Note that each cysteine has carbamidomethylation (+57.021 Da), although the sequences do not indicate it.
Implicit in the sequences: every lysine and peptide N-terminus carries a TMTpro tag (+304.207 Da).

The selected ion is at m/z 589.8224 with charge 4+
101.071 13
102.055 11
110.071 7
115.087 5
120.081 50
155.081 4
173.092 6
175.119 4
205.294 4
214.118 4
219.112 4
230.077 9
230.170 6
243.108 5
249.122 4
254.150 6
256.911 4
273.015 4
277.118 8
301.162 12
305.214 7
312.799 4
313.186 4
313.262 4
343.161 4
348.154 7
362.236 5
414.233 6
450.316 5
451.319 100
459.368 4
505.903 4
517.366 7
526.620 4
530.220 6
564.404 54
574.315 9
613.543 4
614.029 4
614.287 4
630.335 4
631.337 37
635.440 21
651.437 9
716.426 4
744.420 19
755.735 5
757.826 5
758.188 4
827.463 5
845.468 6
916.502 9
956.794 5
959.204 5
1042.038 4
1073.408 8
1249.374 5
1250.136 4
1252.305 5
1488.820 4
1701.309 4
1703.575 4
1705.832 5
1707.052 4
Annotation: imm(Q) (101.071), imm(E) (102.055), imm(F) (120.081), internal TA-H2O (155.081), internal TA (173.092), internal AF (219.112), internal DN (230.077), internal NQ (243.108), internal FE-CO (249.122), internal FE (277.118), cleaved tag (305.214), internal QAI (313.186), internal AFE (348.154), b1 (362.236), y1 (451.319), y2 (564.404), b3 (574.315), b4 (631.337), y3 (635.440), a5 (716.426), b5 (744.420), b6-H2O (827.463), b6 (845.468), b7 (916.502)
Proposed sequence: GPDGLTAFEATDNQAIK - confident
Mass error: +1.6 ppm | Matched intensity: 67% | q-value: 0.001 | Organism: Homo sapiens | Residues whose order the peaks leave open: P2-D3, F8-Q14

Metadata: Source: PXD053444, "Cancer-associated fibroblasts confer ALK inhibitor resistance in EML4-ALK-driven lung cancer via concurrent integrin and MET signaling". Source species: Homo sapiens. Peptides were generated by digestion with trypsin. Data were collected with HCD fragmentation on Q Exactive.